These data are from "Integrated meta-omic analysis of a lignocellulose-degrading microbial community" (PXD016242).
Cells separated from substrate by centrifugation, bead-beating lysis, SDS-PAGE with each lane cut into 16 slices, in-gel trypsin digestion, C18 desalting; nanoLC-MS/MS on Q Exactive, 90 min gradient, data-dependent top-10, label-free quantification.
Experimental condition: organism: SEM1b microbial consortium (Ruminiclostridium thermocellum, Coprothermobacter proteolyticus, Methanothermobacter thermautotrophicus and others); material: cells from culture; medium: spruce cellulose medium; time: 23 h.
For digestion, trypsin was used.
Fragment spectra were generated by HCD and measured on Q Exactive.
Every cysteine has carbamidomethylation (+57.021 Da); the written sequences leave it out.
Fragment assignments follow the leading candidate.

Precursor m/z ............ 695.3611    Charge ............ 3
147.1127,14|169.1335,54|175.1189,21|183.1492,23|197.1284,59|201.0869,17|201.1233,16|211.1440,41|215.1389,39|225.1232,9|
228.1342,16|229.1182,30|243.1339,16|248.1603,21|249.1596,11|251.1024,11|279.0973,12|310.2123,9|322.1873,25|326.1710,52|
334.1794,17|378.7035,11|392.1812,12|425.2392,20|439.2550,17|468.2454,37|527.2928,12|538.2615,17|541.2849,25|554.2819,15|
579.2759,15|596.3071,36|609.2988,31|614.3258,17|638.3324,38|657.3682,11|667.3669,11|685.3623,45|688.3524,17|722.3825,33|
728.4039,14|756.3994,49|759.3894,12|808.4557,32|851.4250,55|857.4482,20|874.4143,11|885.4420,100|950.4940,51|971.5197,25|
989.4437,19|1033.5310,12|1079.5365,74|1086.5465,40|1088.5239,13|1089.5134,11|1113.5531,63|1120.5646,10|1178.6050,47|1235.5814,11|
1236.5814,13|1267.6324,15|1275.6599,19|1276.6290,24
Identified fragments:
ion	m/z
y1 +K	147.1127
y2 +T	248.1603
y4 +GY	468.2454
y5 +Q	596.3071
y7 +IV	808.4557
y8 +Y	971.5197
y9 +D	1086.5465
b5	527.2928
b6 +S	614.3258
b7 +A	685.3623
b8 +A	756.3994
b8^2+	378.7035
b9 +E	885.4420
b11 +ID	1113.5531
y5-NH3	579.2759
b7-H2O^2+	334.1794
a7	657.3682
a8	728.4039
a9	857.4482
internal IDY	392.1812
Potential peptides:
1. RGEALSAAEIDYIVQGYTK | 99%
Modifications: none
Formula: C92H146N24O31
Calculated monoisotopic mass: 2083.0586 Da
Mass error: +1.4 ppm
Backbone bonds with an ion: 12 of 18
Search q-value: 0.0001
Organism: Acetivibrio thermocellus
Precursor neutral mass: 2083.061 Da
Order not fixed by the main ion series: R1-L5, I13-V14, G16-Y17